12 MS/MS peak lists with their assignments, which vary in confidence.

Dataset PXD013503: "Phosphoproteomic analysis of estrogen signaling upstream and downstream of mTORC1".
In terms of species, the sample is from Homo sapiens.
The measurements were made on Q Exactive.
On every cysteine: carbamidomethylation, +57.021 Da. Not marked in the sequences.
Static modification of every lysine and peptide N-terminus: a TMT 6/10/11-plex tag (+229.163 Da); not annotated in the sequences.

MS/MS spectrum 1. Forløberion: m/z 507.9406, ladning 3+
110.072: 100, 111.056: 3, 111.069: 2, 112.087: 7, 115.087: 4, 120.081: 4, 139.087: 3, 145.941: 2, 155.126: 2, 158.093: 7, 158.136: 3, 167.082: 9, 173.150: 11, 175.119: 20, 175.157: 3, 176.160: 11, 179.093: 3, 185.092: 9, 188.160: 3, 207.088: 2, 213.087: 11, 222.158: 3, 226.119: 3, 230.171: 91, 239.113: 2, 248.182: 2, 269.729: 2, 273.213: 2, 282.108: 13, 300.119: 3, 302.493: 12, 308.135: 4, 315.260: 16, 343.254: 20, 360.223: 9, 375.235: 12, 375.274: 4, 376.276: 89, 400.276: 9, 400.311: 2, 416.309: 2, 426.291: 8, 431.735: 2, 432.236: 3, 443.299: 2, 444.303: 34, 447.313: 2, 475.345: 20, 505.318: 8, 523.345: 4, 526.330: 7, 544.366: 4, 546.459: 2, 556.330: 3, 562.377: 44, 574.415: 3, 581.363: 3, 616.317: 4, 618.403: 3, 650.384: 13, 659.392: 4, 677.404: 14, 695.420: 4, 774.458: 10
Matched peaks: 110.072 = Imm-H; 230.171 = tag ion; 376.276 = y1+; 562.377 = y3+; 444.303 = b2+; 475.345 = y2+; 343.254 = b1+; 315.260 = a1+; 677.404 = y4+; 282.108 = internal-PDS-H2O; 650.384 = b4-H3PO4+; 213.087 = internal-PD; 774.458 = y5+; 185.092 = internal-PD-CO; 426.291 = b2-H2O+; 544.366 = y3-H2O+; 659.392 = y4-H2O+; 300.119 = internal-PDS; 581.363 = b3+; 431.735 = b6-H3PO4++; 239.113 = internal-TH; 416.309 = a2+
Possible peptides:
1. ITHS(ph)PDSVK [very strong, 99%]

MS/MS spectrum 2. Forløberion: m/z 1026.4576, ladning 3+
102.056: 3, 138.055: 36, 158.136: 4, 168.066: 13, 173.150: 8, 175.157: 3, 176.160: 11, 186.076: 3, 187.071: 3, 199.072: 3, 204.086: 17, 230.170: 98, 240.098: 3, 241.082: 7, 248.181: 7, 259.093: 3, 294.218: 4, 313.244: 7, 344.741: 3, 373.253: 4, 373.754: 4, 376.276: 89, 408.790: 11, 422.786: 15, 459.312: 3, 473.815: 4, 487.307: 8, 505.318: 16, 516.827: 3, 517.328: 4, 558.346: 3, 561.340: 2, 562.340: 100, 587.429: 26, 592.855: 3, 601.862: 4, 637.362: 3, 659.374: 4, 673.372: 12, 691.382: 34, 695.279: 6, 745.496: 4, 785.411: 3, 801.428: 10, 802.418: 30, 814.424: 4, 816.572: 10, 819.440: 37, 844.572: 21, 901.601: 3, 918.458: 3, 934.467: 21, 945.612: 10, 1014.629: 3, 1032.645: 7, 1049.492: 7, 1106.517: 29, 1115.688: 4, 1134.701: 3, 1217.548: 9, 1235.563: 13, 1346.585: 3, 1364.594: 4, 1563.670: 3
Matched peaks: none
Possible peptides: unassigned

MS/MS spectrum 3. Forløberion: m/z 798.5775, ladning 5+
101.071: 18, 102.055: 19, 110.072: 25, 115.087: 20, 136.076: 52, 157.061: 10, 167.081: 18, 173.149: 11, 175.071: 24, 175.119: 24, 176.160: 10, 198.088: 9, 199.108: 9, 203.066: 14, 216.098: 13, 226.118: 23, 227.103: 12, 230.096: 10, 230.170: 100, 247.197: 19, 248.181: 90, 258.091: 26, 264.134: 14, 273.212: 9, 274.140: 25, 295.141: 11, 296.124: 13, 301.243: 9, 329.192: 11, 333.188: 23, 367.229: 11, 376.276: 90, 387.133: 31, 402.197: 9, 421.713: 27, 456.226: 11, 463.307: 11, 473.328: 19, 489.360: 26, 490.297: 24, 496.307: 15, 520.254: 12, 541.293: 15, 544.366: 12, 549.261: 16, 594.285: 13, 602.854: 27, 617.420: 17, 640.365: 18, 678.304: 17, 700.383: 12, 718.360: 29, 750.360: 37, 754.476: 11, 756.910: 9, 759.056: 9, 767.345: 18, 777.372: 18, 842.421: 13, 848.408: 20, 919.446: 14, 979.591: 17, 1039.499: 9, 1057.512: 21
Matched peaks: none
Possible peptides: unassigned

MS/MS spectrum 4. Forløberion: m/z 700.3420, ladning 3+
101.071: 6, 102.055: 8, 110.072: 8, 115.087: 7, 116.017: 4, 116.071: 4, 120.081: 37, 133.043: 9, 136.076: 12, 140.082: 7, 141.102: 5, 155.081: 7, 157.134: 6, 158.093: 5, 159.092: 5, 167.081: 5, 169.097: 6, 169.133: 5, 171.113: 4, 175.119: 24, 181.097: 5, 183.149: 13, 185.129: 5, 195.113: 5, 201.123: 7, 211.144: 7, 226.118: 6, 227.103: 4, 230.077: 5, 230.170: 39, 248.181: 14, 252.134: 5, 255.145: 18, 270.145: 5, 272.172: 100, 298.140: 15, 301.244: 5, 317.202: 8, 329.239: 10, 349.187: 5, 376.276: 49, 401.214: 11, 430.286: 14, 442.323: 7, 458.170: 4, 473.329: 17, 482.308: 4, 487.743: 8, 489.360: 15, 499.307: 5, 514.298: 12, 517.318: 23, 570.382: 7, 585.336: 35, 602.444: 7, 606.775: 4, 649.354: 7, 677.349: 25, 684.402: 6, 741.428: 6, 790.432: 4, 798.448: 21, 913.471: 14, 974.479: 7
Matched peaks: 272.172 = y2+; 230.170 = tag ion; 585.336 = y5+; 677.349 = b4+; 175.119 = y1+; 517.318 = b3+; 798.448 = y8+; 255.145 = y2-NH3+; 430.286 = b2+; 913.471 = y9+; 514.298 = y4+; 401.214 = y3+; 133.043 = Imm-C(cam); 102.055 = Imm-E; 317.202 = b1+; 974.479 = b7-H3PO4+; 649.354 = a4+; 201.123 = internal-LS; 157.134 = internal-AL-CO; 684.402 = y6+; 741.428 = y7+; 158.093 = y1-NH3+; 499.307 = b3-H2O+; 230.077 = internal-DGG; 185.129 = internal-AL; 171.113 = internal-VA; 227.103 = internal-EP; 790.432 = b5+
Possible peptides:
1. SLSCLS(ph)DLDGGVALEPR selected as M+1 [very strong, 99%]

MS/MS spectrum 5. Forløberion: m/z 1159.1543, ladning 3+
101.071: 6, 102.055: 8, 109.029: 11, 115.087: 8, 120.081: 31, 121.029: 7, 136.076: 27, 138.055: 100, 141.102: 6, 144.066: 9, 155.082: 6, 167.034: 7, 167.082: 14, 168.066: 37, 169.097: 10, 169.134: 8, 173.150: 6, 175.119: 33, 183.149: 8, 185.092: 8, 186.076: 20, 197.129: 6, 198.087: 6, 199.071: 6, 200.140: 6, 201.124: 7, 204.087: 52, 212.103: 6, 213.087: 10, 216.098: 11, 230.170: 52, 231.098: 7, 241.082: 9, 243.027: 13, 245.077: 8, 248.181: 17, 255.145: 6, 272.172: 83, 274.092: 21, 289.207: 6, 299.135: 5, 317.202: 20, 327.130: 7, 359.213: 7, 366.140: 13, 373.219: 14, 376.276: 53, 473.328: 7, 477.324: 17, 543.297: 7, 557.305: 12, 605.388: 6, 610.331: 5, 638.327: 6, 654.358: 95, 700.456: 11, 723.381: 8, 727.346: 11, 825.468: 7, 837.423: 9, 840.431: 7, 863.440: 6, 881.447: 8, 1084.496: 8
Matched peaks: none
Possible peptides: not identified

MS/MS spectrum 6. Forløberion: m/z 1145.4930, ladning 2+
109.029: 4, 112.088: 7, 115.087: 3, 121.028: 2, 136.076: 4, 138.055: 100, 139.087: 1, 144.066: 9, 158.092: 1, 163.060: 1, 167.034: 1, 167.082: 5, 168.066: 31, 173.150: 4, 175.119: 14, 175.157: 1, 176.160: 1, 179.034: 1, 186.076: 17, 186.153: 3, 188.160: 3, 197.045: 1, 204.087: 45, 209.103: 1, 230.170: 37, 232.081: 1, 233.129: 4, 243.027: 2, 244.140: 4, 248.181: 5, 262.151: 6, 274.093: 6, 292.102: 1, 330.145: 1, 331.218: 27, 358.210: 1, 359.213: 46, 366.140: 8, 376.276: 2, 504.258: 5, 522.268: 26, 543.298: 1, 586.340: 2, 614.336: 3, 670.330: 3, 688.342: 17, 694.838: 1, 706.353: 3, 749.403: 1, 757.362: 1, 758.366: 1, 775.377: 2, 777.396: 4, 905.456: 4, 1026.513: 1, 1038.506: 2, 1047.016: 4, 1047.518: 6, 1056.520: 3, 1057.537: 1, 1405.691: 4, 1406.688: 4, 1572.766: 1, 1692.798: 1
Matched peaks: none
Possible peptides: unidentified

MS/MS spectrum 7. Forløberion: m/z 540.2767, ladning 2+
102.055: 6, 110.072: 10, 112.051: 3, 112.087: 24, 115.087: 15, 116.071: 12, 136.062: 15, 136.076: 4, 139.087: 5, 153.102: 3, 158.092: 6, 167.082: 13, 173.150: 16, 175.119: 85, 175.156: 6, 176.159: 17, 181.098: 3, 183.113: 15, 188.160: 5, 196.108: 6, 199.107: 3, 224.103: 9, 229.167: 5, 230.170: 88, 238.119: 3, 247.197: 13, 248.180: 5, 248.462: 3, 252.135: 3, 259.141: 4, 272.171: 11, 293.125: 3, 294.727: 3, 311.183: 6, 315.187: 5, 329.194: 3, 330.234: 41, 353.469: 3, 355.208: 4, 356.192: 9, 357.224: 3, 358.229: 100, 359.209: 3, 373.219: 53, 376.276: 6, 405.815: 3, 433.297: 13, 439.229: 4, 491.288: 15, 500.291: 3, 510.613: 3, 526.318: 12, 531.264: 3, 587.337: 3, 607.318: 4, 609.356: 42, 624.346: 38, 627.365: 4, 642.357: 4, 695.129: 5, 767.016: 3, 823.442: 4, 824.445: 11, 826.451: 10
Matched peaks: 358.229 = b1+; 230.170 = tag ion; 175.119 = y1+; 373.219 = y3+; 609.356 = b4-H3PO4+; 330.234 = a1+; 624.346 = y6-H3PO4+; 112.087 = Imm-R-NH3; 491.288 = prec-H3PO4++; 526.318 = b3+; 356.192 = y3-NH3+; 158.092 = y1-NH3+; 355.208 = y3-H2O+; 259.141 = y2-NH3+; 181.098 = internal-PT-H2O; 199.107 = internal-PT; 531.264 = prec-H2O++
Possible peptides:
1. QPAT(ph)PTR [moderate, 70%]

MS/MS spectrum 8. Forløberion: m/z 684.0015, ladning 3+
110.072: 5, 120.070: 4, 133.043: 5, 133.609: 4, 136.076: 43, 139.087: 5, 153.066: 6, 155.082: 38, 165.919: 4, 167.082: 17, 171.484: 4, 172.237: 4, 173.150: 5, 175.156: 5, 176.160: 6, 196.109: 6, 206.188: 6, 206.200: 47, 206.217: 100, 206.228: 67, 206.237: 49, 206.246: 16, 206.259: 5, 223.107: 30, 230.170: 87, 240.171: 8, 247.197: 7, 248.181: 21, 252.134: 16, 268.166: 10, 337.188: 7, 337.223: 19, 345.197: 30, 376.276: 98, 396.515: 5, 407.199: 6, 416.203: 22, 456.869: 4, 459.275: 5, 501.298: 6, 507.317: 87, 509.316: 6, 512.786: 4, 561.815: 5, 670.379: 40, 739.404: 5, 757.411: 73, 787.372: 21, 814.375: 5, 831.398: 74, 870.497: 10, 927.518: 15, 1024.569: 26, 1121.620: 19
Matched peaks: 376.276 = y1+; 507.317 = y2+; 230.170 = tag ion; 831.398 = b5-H3PO4+; 757.411 = y4+; 136.076 = Imm-Y; 670.379 = y3+; 155.082 = internal-PG; 345.197 = b1+; 1024.569 = y7+; 416.203 = b5-H3PO4++; 1121.620 = y8+; 252.134 = internal-PPG; 927.518 = y6+; 268.166 = internal-PGL; 870.497 = y5+; 501.298 = b2+; 133.043 = Imm-C(cam); 739.404 = y4-H2O+; 512.786 = y7++
Possible peptides:
1. DRCTS(ph)PPGLSYMK [strong, 90%]
2. DRCT(ph)SPPGLSYMK [very weak, 10%]

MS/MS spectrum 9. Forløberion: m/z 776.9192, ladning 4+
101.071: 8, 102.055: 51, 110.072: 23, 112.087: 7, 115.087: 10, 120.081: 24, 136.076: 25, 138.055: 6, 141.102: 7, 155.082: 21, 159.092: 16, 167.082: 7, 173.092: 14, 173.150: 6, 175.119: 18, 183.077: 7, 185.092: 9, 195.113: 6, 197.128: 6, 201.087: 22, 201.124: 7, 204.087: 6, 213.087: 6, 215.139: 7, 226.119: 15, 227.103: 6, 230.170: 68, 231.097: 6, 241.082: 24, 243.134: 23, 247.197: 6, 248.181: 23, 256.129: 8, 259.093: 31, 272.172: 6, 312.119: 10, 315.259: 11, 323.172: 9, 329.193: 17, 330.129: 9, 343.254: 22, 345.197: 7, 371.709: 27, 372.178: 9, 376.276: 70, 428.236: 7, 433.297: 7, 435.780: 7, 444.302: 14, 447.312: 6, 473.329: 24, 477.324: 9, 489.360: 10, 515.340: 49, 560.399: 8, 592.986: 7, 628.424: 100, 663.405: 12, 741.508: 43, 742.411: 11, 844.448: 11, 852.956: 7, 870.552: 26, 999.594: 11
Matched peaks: none
Possible peptides: unidentified

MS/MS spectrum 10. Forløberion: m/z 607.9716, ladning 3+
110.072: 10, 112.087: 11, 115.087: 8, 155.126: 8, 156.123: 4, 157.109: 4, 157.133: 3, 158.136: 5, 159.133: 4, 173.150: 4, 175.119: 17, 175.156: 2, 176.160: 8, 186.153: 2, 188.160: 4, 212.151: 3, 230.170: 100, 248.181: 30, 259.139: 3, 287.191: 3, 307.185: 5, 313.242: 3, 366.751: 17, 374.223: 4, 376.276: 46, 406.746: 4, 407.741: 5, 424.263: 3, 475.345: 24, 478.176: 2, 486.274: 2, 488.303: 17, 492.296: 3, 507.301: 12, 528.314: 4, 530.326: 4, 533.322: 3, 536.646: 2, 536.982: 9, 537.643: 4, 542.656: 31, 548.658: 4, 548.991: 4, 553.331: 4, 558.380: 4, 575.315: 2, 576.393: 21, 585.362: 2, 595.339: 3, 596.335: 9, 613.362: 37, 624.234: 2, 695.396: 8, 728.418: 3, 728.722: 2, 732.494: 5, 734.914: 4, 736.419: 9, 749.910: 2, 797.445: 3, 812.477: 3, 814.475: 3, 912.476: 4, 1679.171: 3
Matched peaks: 230.170 = tag ion; 376.276 = y1+; 613.362 = b4-H3PO4+; 475.345 = y2+; 576.393 = y3+; 366.751 = y4++; 507.301 = y7-H3PO4++; 112.087 = Imm-R-NH3; 732.494 = y4+; 307.185 = b4-H3PO4++; 530.326 = b3+; 558.380 = y3-H2O+; 374.223 = b2+; 287.191 = b1+; 424.263 = y5++; 575.315 = prec-H3PO4+++
Possible peptides:
1. GSRT(ph)PS(ph)DRTVK [strong, 90%]
2. GSRT(ph)PSDRT(ph)VK [very weak, 5%]

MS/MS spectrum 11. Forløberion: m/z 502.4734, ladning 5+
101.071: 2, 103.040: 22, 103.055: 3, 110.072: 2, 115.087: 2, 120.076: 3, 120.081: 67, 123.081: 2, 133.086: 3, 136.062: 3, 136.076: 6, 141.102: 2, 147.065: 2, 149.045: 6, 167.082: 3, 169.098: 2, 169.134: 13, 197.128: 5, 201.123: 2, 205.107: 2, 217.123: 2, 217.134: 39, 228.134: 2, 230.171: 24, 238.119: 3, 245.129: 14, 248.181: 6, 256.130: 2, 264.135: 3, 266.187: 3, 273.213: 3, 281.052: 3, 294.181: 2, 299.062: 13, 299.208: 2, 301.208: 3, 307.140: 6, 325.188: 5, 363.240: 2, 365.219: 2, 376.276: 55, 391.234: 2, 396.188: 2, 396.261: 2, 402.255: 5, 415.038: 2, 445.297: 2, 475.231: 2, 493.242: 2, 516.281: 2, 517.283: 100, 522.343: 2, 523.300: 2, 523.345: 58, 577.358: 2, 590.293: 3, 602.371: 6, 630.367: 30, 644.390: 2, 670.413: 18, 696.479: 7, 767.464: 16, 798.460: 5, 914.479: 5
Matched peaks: none
Possible peptides: no reliable match

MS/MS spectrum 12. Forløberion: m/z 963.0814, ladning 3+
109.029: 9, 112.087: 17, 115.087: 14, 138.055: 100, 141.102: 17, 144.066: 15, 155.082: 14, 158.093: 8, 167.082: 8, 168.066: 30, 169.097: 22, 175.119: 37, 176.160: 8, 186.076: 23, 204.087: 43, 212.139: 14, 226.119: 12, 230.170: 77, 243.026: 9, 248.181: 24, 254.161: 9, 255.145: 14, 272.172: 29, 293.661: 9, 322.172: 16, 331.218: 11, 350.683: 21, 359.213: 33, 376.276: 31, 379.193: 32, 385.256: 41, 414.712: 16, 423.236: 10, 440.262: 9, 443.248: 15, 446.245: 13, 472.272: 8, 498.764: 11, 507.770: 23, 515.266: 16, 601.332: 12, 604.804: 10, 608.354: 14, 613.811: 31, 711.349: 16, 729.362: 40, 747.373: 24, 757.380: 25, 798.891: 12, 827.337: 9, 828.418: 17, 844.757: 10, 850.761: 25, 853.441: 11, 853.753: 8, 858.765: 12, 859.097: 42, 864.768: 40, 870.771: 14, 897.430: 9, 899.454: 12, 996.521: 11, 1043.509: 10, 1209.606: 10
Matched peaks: none
Possible peptides: not identified